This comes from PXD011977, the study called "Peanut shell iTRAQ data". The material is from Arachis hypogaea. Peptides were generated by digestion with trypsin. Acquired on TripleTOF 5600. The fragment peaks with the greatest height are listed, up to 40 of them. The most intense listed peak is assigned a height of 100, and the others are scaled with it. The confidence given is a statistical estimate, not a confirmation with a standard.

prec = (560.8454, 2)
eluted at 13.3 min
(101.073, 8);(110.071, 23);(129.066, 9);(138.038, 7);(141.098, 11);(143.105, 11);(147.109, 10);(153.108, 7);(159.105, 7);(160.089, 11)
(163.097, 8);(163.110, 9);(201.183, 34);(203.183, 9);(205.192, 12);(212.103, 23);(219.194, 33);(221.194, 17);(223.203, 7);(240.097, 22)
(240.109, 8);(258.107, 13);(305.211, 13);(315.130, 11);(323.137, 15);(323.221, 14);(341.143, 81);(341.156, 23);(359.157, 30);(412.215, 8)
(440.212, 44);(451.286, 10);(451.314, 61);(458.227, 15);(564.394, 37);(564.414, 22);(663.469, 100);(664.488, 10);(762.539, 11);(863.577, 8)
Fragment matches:
| m/z | ion |
|---|---|
| 451.314 | y1 |
| 564.394 | y2 |
| 663.469 | y3 |
| 762.539 | y4 |
| 863.577 | y5 |
| 258.107 | b2 |
| 359.157 | b3 |
| 458.227 | b4 |
| 240.097 | b2-18 |
| 341.143 | b3-18 |
| 440.212 | b4-18 |
| 305.211 | intact tag |
Possible sequences:
- (ac)-SQTVVLK(itraq8) (prob. 0.99)
PTMs: acetylation on the N-terminus and an iTRAQ 8-plex tag on K7 | Calculated monoisotopic mass: 1119.6806 Da | Precursor mass error: -3.9 ppm | Bond coverage: 5 of 6 | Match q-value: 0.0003 | Order taken from the database: S1-Q2